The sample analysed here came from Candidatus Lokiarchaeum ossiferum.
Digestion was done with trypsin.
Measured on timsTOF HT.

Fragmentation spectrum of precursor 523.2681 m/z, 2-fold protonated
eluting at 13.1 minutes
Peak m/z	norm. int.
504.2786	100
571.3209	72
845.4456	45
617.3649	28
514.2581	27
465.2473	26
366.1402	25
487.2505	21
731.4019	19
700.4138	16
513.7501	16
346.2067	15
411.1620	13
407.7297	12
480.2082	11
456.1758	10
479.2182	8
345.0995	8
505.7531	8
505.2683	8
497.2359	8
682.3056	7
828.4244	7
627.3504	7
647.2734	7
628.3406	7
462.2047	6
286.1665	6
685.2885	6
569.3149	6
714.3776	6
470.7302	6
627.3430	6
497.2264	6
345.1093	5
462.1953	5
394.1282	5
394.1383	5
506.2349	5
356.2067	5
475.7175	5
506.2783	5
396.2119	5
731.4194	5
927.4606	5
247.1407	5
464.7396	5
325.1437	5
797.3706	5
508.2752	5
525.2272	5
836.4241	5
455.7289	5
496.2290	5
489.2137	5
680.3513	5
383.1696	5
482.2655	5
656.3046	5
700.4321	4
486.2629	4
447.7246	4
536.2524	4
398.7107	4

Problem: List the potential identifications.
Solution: EANNIGTAQK
P(correct): 99%

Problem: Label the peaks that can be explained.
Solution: 346.2067 is y3; 504.2786 is y5; 617.3649 is y6; 731.4019 is y7; 845.4456 is y8; 486.2629 is y5-H2O; 487.2505 is y5-NH3; 714.3776 is y7-NH3; 828.4244 is y8-NH3; 411.1620 is b4-H2O; 525.2272 is b5-NH3; 682.3056 is b7-H2O; 514.2581 is parent-H2O 2+